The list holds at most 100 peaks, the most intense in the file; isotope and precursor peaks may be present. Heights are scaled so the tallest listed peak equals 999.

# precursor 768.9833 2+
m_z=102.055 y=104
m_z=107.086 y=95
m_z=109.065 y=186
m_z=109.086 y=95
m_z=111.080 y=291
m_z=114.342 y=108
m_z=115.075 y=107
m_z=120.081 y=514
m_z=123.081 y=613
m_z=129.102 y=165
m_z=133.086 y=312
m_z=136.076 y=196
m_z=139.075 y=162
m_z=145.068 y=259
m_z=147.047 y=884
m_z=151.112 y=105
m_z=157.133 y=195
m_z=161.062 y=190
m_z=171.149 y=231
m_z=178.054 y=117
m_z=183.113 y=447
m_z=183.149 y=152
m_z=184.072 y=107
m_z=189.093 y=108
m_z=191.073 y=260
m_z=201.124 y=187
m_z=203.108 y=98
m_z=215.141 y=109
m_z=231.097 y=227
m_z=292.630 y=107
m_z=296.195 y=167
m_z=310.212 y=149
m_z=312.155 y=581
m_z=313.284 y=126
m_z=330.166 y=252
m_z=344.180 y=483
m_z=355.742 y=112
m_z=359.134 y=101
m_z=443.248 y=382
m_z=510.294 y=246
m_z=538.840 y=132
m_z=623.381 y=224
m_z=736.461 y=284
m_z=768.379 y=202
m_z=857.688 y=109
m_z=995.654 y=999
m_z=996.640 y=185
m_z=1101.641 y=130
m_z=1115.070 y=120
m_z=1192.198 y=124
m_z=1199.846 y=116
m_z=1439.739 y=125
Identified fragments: 995.654 y9; 201.124 b2; 330.166 b3; 443.248 b4; 129.102 y1-H2O; 183.113 b2-H2O; 312.155 b3-H2O; 310.212 internal-LVP; 344.180 internal-TEL; 510.294 internal-PLVAE; 623.381 internal-PLVAEI; 102.055 imm E
Proposed sequence: VTELVPLVAEILIK
Confidence: 90%
Other contenders: nothing close
Formula: C73H129N15O20; Error: -1.2 ppm; Bond coverage: 4 of 13; Precursor neutral mass: 1535.952 Da

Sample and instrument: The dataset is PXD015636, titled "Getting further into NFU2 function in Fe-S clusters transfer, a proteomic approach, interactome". The specimen is from Arabidopsis thaliana. The digestion used trypsin. MS/MS acquired on Q Exactive. The software merged each recognised isotope cluster into one peak at charge 1.